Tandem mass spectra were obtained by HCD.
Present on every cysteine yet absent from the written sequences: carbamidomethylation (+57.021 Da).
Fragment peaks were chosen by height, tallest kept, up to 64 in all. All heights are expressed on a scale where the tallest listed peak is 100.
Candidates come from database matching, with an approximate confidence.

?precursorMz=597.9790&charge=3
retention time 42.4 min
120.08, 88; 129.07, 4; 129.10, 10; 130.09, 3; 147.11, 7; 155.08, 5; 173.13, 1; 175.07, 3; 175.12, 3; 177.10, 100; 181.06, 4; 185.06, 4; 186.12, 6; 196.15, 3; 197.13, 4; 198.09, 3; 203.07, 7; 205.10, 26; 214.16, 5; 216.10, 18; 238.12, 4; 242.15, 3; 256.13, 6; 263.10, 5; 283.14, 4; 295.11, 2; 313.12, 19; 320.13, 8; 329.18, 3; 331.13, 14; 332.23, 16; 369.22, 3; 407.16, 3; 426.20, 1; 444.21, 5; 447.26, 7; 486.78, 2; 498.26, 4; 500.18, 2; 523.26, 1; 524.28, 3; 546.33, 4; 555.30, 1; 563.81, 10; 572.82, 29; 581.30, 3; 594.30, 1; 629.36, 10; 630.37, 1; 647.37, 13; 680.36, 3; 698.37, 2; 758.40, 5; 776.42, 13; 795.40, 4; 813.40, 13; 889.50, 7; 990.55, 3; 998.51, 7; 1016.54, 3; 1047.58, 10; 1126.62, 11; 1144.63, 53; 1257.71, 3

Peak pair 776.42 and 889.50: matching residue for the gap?
The gap amounts to 113.08; the matching residue is leucine or isoleucine (L/I) at residue mass 113.08.

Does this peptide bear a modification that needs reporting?
Yes, the peptide is modified: deamidation on N14.

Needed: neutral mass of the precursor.
A neutral mass of 1790.915 Da follows from (m/z − 1.00728) × 3.

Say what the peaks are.
177.10: a2+
120.08: immonium F
1144.63: y11+
572.82: y11++
205.10: b2+
313.12: DSQ-H2O internal
216.10: SQ internal
332.23: y3+
331.13: DSQ internal
647.37: y6+
776.42: y7+
1126.62: y11-H2O+
1047.58: y10+
563.81: y11-H2O++
629.36: y12++
129.10: y1-H2O+
320.13: b3+
203.07: DS internal
447.26: y4+
889.50: y8+
147.11: y1+
256.13: PGT internal
186.12: GK internal
444.21: DSQL internal
758.40: y7-H2O+
214.16: QL-CO internal
263.10: FD internal
155.08: PG internal
238.12: PGT-H2O internal
498.26: PGTLE internal
185.06: DS-H2O internal
546.33: y5+
329.18: SQL internal
990.55: y9+
130.09: y1-NH3+
198.09: SQ-H2O internal
175.07: DS-CO internal
1257.71: y12+
407.16: b4+
242.15: QL internal
369.22: LPGT internal
486.78: y9-H2O++

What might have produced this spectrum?
GFDSQLPGTLETVN[Deamidated]GKK (firm)

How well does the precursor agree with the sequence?
We calculate m/z 597.9756, so the error is +5.6 ppm.